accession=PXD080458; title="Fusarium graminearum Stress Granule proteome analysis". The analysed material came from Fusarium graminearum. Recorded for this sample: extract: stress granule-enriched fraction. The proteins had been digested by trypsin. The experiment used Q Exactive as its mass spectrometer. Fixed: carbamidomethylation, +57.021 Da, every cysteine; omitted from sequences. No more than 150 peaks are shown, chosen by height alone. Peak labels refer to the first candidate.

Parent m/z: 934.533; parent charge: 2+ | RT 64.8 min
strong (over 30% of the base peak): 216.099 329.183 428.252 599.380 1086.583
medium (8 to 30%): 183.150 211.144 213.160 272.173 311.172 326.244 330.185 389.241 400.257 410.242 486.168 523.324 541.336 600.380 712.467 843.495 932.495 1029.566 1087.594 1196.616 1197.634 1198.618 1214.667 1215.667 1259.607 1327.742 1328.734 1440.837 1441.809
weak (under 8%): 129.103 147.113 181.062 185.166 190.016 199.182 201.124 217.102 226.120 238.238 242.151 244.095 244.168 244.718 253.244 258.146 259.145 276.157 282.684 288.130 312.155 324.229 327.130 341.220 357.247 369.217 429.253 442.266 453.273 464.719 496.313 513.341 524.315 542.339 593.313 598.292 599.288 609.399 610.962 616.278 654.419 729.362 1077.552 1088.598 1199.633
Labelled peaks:
147.113,y1 +K
276.157,y2 +E
389.241,y3 +L
599.380,y5 +PL
712.467,y6 +L
843.495,y7 +M
1029.566,y9 +GE
1086.583,y10 +G
1214.667,y11 +Q
1327.742,y12 +I
1440.837,y13 +L
216.099,b2 +SQ
329.183,b3 +L
428.252,b4 +V
541.336,b5 +L
654.419,b6 +I
129.103,y1-18
258.146,y2-18
1197.634,y11-17
311.172,b3-18
312.155,b3-17
410.242,b4-18
523.324,b5-18
524.315,b5-17
400.257,a4
513.341,a5
183.150,internal LP-28
185.166,internal LV-28
211.144,internal LP
213.160,internal LV
242.151,internal QL
244.095,internal GGE
324.229,internal LPL
326.244,internal LVL
341.220,internal QLV
453.273,internal PLLE
217.102,b2 iso1
330.185,b3 iso1
429.253,b4 iso1
542.339,b5 iso1
600.380,y5 iso1
1087.594,y10 iso1
1088.598,y10 iso2
1215.667,y11 iso1
1328.734,y12 iso1
Top hit: SQLVLIQGGEMLPLLEK [99%]
Modifications: none | Molecular formula: C84H146N20O25S | Calculated monoisotopic mass: 1867.0489 Da | Intensity explained: 78% | Bond coverage: 13 of 16 | Organism: Gibberella zeae | Neutral mass: 1867.051 Da